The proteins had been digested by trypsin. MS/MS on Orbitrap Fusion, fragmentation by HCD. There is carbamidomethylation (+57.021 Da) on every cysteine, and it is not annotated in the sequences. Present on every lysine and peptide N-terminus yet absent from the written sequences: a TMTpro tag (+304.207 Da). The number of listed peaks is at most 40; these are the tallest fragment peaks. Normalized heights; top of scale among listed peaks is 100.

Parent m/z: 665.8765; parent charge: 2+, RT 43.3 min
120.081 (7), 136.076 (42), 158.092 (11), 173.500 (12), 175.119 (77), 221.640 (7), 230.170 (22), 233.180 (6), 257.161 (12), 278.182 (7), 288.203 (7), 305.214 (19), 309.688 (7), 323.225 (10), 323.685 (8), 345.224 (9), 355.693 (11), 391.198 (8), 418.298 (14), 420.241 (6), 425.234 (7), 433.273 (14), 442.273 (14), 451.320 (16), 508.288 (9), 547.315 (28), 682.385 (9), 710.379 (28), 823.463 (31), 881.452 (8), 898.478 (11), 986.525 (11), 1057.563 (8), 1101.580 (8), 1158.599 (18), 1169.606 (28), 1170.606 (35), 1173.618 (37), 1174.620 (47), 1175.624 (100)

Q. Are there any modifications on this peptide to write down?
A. None.

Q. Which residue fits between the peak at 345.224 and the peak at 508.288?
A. Here the gap is 163.064, a match for tyrosine (Y) with its residue mass of 163.063.

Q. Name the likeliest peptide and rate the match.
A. QNYLYAVR, 0.99

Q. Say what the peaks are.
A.
136.08	imm Y
158.09	y1-NH3
175.12	y1
257.16	y2-NH3
305.21	tag ion
345.22	y3
391.20	internal NYL
433.27	b1
508.29	y4
547.32	b2
682.39	a3
710.38	b3
823.46	b4
881.45	y7-NH3
898.48	y7
986.53	b5
1057.56	b6

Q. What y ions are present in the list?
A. y1, y3, y4 and y7.

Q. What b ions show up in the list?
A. b1, b2, b3, b4, b5 and b6.

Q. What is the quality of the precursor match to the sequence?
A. The theoretical value, m/z 665.8756, yields a relative error of +1.4 ppm.